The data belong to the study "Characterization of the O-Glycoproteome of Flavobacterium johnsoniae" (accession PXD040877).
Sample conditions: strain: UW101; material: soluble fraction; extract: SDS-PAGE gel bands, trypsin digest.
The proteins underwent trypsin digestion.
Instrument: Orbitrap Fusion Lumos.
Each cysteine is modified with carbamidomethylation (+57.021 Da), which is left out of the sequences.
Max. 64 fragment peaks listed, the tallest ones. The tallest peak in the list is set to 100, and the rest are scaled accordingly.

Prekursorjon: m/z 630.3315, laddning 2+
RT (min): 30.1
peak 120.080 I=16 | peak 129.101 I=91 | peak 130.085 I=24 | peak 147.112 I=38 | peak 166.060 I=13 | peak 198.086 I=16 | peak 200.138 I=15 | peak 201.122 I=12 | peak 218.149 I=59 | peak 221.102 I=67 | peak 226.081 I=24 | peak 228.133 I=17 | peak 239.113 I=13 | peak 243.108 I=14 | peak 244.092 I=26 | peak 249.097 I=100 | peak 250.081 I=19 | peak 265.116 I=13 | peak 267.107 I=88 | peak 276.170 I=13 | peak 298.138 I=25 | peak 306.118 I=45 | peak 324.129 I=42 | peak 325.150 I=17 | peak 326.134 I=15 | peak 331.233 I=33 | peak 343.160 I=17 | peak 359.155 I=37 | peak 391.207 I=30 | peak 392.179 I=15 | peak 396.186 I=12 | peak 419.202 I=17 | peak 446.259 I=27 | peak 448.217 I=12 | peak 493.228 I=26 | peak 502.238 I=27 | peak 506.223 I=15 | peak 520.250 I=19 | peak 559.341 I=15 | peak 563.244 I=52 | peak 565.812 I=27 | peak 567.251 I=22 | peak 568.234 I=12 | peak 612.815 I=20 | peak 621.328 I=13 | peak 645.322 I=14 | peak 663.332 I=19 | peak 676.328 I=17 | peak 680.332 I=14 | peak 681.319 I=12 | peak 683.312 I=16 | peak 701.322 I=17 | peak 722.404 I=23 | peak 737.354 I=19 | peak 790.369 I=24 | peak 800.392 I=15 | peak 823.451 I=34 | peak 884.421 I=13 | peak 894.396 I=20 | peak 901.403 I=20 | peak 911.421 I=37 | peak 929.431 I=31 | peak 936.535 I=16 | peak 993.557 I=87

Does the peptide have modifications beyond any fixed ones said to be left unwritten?
No.

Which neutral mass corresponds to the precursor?
Neutral mass: 1258.648 Da; formula: (m/z − 1.00728) × 2.

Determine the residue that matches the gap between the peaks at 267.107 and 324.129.
A difference of 57.022 is observed; it matches glycine (G), residue mass 57.021.

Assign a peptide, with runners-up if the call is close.
EHGLTYLDIAK [0.99]

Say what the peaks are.
129.101 = y1-18 | 130.085 = y1-17 | 147.112 = y1 | 200.138 = y2-18 | 201.122 = y2-17 | 218.149 = y2 | 239.113 = a2 | 249.097 = b2-18 | 265.116 = int(TY) | 267.107 = b2 | 306.118 = b3-18 | 324.129 = b3 | 331.233 = y3 | 392.179 = int(YLD) | 419.202 = b4-18 | 446.259 = y4 | 493.228 = int(TYLD) | 520.250 = b5-18 | 559.341 = y5 | 565.812 = y10^2 | 621.328 = parent-18^2 | 683.312 = b6-18 | 701.322 = b6 | 722.404 = y6 | 823.451 = y7 | 911.421 = b8-18 | 929.431 = b8 | 936.535 = y8 | 993.557 = y9

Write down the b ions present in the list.
b2, b3, b6 and b8.

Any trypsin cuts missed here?
No site was missed.

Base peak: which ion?
m/z 249.097 corresponds to b2-18, i.e. the first 2 residues (EH), charge 1+ after loss of water.